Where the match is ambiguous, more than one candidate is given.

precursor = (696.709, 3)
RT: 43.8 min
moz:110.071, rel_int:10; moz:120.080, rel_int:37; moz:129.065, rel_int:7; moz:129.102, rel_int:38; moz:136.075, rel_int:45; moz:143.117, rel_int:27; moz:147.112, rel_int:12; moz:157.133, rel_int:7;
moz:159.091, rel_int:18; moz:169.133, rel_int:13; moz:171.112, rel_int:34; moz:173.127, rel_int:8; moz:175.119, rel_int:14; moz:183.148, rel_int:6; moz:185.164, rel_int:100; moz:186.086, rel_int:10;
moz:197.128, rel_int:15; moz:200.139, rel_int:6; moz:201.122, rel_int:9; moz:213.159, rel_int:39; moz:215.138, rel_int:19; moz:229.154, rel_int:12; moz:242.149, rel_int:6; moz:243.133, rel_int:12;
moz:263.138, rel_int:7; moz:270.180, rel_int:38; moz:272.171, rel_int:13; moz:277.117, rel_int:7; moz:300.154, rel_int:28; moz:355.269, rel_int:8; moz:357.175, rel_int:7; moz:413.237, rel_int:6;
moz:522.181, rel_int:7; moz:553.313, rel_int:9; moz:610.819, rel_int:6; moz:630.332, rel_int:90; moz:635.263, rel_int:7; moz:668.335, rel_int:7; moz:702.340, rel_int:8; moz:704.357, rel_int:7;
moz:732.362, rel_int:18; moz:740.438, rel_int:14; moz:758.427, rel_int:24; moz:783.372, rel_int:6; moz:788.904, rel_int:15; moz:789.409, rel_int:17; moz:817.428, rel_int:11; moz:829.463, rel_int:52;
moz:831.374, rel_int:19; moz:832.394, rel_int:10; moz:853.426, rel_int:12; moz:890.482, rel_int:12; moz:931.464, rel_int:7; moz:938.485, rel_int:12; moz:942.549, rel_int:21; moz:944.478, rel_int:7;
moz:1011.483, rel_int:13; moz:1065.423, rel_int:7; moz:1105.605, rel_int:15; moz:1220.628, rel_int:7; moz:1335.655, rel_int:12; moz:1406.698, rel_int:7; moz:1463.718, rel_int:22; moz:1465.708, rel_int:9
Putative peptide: IVGLELGADDYIAKPFNPR
Reliability: firm, 99%
Next best: n/a
Modifications: none
Cleavages seen: 15 of 18
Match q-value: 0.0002
Measured neutral mass: 2087.105 Da
Order not fixed by the main ion series: I1-V2, P15-N17
Identified fragments: 120.080 (imm(F)), 129.065 (int(GA)), 136.075 (imm(Y)), 143.117 (int(GL-CO)), 171.112 (int(GL)), 175.119 (y1), 185.164 (a2), 200.139 (int(AK)), 213.159 (b2), 215.138 (int(LE-CO)), 242.149 (int(LGA)), 243.133 (int(LE)), 270.180 (b3), 272.171 (y2), 300.154 (int(GLE)), 357.175 (int(LGAD)), 413.237 (int(GLEL)), 553.313 (y9²⁺), 610.819 (y10²⁺), 630.332 (y5), 668.335 (y11²⁺), 732.362 (y13²⁺), 758.427 (y6), 788.904 (y14²⁺), 789.409 (y14²⁺ 13C), 829.463 (y7), 853.426 (y15²⁺), 938.485 (y17²⁺), 942.549 (y8), 1105.605 (y9), 1220.628 (y10), 1335.655 (y11), 1406.698 (y12), 1463.718 (y13)

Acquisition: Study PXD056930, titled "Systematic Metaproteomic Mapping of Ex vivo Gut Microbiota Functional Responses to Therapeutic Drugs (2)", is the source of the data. Recorded for this sample: organism: human gut metagenome; material: feces (ex vivo cultured gut microbiota). The enzyme used for digestion was trypsin. Peptides were fragmented with HCD and the spectra were recorded on Orbitrap Exploris 480.